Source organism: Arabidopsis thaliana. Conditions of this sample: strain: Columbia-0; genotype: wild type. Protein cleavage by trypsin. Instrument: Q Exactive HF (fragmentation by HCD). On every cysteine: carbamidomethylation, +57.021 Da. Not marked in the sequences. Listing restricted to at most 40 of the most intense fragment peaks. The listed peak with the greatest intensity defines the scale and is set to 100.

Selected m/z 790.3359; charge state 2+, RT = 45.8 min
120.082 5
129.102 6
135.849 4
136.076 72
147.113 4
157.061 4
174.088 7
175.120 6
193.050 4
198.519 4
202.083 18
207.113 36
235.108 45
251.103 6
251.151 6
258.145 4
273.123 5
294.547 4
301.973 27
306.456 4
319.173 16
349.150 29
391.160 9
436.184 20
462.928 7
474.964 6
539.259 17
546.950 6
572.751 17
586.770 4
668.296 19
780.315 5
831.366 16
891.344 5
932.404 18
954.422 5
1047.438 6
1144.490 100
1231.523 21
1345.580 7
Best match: YANSPDTYEGYGSR, 0.99
PTMs: none | Molecular formula: C68H94N18O26 | Theoretical neutral mass: 1578.6587 Da | Intensity explained: 78% | Bond coverage: 10 of 13 | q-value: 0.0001
Interpreted peaks: 1144.490 y10+ | 136.076 immonium Y | 235.108 b2+ | 207.113 a2+ | 349.150 b3+ | 1231.523 y11+ | 436.184 b4+ | 668.296 y6+ | 202.083 int. NS | 932.404 y8+ | 572.751 y10++ | 539.259 y5+ | 831.366 y7+ | 319.173 y3+ | 174.088 int. NS-CO | 1345.580 y12+ | 175.120 y1+ | 1047.438 y9+